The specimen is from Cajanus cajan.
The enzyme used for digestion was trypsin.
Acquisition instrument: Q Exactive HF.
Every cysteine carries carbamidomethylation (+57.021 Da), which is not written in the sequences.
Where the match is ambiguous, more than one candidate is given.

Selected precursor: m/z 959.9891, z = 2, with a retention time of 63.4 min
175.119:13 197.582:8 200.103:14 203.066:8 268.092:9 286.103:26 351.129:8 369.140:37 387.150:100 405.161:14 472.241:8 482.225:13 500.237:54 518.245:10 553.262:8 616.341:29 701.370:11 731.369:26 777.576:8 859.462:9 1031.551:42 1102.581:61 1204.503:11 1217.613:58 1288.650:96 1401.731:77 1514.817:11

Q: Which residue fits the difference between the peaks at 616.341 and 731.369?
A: The two peaks differ by 115.028; this matches aspartate (D), residue mass 115.027.

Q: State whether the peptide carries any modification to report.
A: None to report.

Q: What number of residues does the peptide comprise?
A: Residues: 18.

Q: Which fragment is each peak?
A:
175.119: y1
200.103: internal-QA
203.066: b2
286.103: b3-H2O
387.150: b4-H2O
405.161: b4
500.237: b5-H2O
518.245: b5
616.341: y5
701.370: y13^2
731.369: y6
859.462: y7
1031.551: y9
1102.581: y10
1217.613: y11
1288.650: y12
1401.731: y13
1514.817: y14

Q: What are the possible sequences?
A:
* DSTTIIADAATKDELQAR 0.99

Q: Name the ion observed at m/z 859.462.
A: m/z 859.462 represents y7, namely the last 7 residues (KDELQAR), charge 1+.

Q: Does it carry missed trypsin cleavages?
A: 1 left uncut: after K12.

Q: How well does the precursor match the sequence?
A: Theoretical m/z = 959.9895, thus error = -0.4 ppm.